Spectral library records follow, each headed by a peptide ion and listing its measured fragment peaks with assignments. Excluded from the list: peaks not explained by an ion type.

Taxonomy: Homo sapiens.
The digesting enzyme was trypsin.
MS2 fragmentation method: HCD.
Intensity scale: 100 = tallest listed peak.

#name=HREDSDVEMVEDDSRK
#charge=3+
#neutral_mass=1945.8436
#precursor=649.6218
# M/Z	Abundance [%]	label
147.1122	11	y1+
245.0761	7	ED internal
366.1669	8	y6-H2O++
370.6501	61	b6++
390.2440	34	y3+
420.1841	23	b7++
424.7080	11	y7++
484.7062	100	b8++
490.2265	10	y8++
505.2725	16	y4+
538.2353	7	b4+
550.2271	43	b9++
620.2980	24	y5+
731.3247	9	y6-H2O+
740.2944	46	b6+
749.3402	73	y6+
839.3624	21	b7+
848.4091	41	y7+
968.4026	57	b8+
979.4503	29	y8+
1099.4473	26	b9+
1108.4932	10	y9+
Confidence: 98%

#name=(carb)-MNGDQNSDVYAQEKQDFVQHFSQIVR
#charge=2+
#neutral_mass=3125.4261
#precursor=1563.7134
# M/Z	Abundance [%]	label
175.1184	26	y1+
274.1864	8	y2+
387.2717	6	y3+
589.1949	8	b5+
602.3571	32	y5+
703.2328	8	b6+
749.4283	28	y6+
790.2634	7	b7+
886.4835	39	y7+
888.2667	7	b8-NH3+
905.2864	9	b8+
1004.3683	19	b9+
1014.5408	40	y8+
1062.0251	7	y17++
1111.5730	43	y18++
1113.5881	23	y9+
1260.6840	47	y10+
1325.1266	10	y22-NH3++
1333.6389	23	y22++
1334.1489	51	y22++ M+1
1375.6909	17	y11+
1376.6896	19	y11+ M+1
1419.6720	42	y24++
1420.1731	100	y24++ M+1
1503.7784	9	y12+
1554.6793	27	p-H2O++
1555.1837	79	p-NH3++
1631.8623	19	y13+
1760.8912	9	y14+
1959.9613	18	y16+
Confidence: 99%

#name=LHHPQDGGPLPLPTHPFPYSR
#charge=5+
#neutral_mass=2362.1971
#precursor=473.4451
# M/Z	Abundance [%]	label
110.0715	46	imm. H
120.0809	15	imm. F
136.0755	18	imm. Y
175.1187	11	y1+
183.1490	25	PL-CO internal
211.1436	10	PL internal
235.1169	6	HP internal
244.0925	5	QD internal
245.1271	5	y2-NH3+
251.1500	7	b2+
318.1552	13	PTH-H2O internal
336.1661	12	PTH internal
383.6975	7	y6++
388.2085	12	b3+
393.1881	6	b7++
412.6924	7	b8-H2O++
413.1884	6	b8-NH3++
421.6982	91	b8++
443.2217	13	y7-H2O++
452.2273	19	y7++
470.2251	47	b9++
505.2398	4	y4-NH3+
522.2670	33	y4+
526.7662	40	b10++
546.3043	5	PLPTH internal
551.2766	44	y9++
607.8154	5	y10++
656.3420	8	y11++
669.3314	7	y5+
766.3874	100	y6+
842.3863	22	b8+
1101.5471	8	y9+
Confidence: 99%

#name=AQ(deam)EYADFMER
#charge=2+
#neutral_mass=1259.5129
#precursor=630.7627
# M/Z	Abundance [%]	label
173.0927	43	a2+
175.1188	9	y1+
183.0763	8	b2-H2O+
201.0872	97	b2+
330.1299	60	b3+
435.2046	18	y3+
582.2663	20	y4+
586.2399	11	y9-H2O++
697.2927	71	y5+
768.3332	73	y6+
931.3978	96	y7+
1060.4417	100	y8+
Confidence: 99%

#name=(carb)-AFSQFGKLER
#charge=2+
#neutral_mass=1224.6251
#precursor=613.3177
# M/Z	Abundance [%]	label
101.0710	9	imm. Q
115.0498	8	b1+
120.0806	100	imm. F
175.1182	22	y1+
207.1115	4	FS-CO internal
216.0969	9	SQ internal
217.0969	5	FS-H2O internal
235.1069	4	FS internal
262.1175	29	b2+
304.1604	6	y2+
321.1536	3	a3+
331.1367	9	b3-H2O+
345.1543	5	FSQ-H2O internal
349.1491	9	b3+
363.1650	6	FSQ internal
375.2176	5	y6++
417.2429	15	y3+
430.2410	4	y7-H2O++
430.7357	9	y7-NH3++
439.2453	5	y7++
473.7567	3	y8-H2O++
474.2521	4	y8-NH3++
482.7624	28	y8++
545.3401	6	y4+
547.2903	3	y9-H2O++
547.7903	4	y9-H2O++ M+1
556.2964	33	y9++
602.3606	49	y5+
604.3132	4	p-H2O++
604.8053	14	p-NH3++
749.4279	60	y6+
860.4592	6	y7-NH3+
877.4877	23	y7+
947.4937	6	y8-NH3+
964.5179	48	y8+
1111.5765	6	y9+
Confidence: 99%

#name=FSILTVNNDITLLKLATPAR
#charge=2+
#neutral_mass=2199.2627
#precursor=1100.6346
# M/Z	Abundance [%]	label
120.0811	22	imm. F
169.0958	12	PA internal
173.1276	16	SI-CO internal
201.1226	12	SI internal
207.1121	11	a2+
235.1073	13	b2+
330.1811	63	b3-H2O+
343.2084	51	y3+
348.1924	12	b3+
444.2576	26	y4+
515.2949	65	y5+
628.3746	100	y6+
756.4699	43	y7+
869.5530	43	y8+
982.6393	22	y9+
1083.6912	63	y10+
1196.7794	22	y11+
1311.7935	19	y12+
1408.8036	15	y13-NH3+
1539.8828	72	y14+
1740.0021	47	y16+
Confidence: 99%